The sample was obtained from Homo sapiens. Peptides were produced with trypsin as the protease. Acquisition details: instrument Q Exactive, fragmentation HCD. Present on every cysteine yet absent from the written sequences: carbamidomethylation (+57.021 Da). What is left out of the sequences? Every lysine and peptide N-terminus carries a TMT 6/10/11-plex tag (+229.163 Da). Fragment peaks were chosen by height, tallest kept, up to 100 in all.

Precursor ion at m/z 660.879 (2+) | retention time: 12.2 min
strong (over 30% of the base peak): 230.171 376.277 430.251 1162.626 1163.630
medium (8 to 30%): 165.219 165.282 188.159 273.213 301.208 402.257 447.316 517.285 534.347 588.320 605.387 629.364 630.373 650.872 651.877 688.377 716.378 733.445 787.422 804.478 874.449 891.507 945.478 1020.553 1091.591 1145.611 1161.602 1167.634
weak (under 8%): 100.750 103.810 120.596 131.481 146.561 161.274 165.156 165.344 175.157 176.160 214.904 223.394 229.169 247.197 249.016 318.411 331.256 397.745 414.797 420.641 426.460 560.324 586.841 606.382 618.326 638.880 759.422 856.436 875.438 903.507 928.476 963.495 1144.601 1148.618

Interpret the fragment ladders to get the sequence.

The precursor at m/z 660.879, charge 2+, has a neutral mass of 1319.743 Da.

Series: y; read from: C-terminus; start: water plus a proton (19.018):
y1 376.277: +357.259 = K(+229.16)
y2 447.316: +71.039 = A
y3 534.347: +87.031 = S
y4 605.387: +71.040 = A
y5 733.445: +128.058 = Q
y6 804.478: +71.033 = A
y7 891.507: +87.029 = S
y8 1020.553: +129.046 = E
Final y -> MH+: 300.20 = A with the terminal +229.16

Starting from a proton (1.007), the b series reads from the N-terminus:
b1 301.208: +300.201 = A with the terminal +229.16
b2 430.251: +129.043 = E
b3 517.285: +87.034 = S
b4 588.320: +71.035 = A
b5 716.378: +128.058 = Q
b6 787.422: +71.044 = A
b7 874.449: +87.027 = S
b8 945.478: +71.029 = A
Gap from the last b ion to MH+ - H2O: 357.26 = K(+229.16)

The match is the peptide AESAQASAK. Its calculated mass is 1319.745 Da.

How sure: confident, 99%
Ion assignments: tag ion = 230.171, a1+ = 273.213, b1+ = 301.208, y1+ = 376.277, a2+ = 402.257, b2+ = 430.251, y2+ = 447.316, b3+ = 517.285, y3+ = 534.347, a4+ = 560.324, b4+ = 588.320, y4+ = 605.387, parent-H2O++ = 651.877, b5+ = 716.378, y5+ = 733.445, a6+ = 759.422, b6+ = 787.422, y6+ = 804.478, b7-H2O+ = 856.436, b7+ = 874.449, y7+ = 891.507, b8-NH3+ = 928.476, b8+ = 945.478, y8+ = 1020.553